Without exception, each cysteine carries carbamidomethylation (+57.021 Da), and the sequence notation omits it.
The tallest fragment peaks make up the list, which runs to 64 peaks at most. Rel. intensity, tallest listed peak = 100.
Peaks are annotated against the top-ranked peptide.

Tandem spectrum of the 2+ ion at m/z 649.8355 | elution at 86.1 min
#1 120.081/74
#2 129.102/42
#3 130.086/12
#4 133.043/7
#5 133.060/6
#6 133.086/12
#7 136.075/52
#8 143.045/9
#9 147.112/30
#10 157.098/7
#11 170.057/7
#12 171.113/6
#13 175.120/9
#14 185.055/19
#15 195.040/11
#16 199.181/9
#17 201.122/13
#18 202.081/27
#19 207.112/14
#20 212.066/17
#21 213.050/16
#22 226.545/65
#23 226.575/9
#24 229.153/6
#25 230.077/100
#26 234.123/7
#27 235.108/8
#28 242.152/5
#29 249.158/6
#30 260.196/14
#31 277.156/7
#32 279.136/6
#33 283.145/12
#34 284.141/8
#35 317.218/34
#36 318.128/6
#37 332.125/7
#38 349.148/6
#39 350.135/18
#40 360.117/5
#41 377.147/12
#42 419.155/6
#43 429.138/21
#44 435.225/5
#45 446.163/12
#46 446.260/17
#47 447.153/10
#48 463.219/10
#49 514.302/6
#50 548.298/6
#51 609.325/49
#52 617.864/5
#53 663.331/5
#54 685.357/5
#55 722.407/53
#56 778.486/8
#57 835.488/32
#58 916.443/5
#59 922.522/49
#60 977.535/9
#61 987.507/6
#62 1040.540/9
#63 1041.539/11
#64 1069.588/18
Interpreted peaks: 147.112 [y1 +K], 260.196 [y2 +L], 317.218 [y3 +G], 446.260 [y4 +E], 609.325 [y5 +Y], 722.407 [y6 +I], 835.488 [y7 +L], 922.522 [y8 +S], 1069.588 [y9 +F], 230.077 [b2 +DN], 377.147 [b3 +F], 129.102 [y1-18], 130.086 [y1-17], 212.066 [b2-18], 213.050 [b2-17], 360.117 [b3-17], 446.163 [b4-18], 447.153 [b4-17], 202.081 [a2], 349.148 [a3], 171.113 [int. GL], 201.122 [int. SL], 207.112 [int. FS-28], 235.108 [int. FS], 249.158 [int. IY-28], 277.156 [int. IY], 332.125 [int. YEG-18], 350.135 [int. YEG], 463.219 [int. IYEG], 120.081 [Imm-F], 136.075 [Imm-Y]
Candidate peptides:
1. DNFSLIYEGLK (confident)
PTMs: none
Elemental formula: C60H91N13O19
Bond coverage: 9 of 10
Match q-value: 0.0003
Protein: Phospho-sugar mutase (CBS1_03985, A0ABX5QRM6)
Protein positions: 453-463
Taxon: Fervidobacterium changbaicum
Cleavage: one end was not made by the enzyme

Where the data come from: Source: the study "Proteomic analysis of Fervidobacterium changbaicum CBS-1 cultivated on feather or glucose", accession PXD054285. The sample was obtained from Fervidobacterium changbaicum. Comparative shotgun proteomics of the thermophilic bacterium Fervidobacterium changbaicum CBS-1 grown anaerobically on chicken feather or glucose as sole carbon source. Cellular proteome and exoproteome were analysed to find enzymes involved in feather keratin degradation. Sample conditions: strain: CBS-1; genome: CP026721. Proteins were proteolysed with trypsin. Tandem mass spectra were obtained on Orbitrap Exploris 480.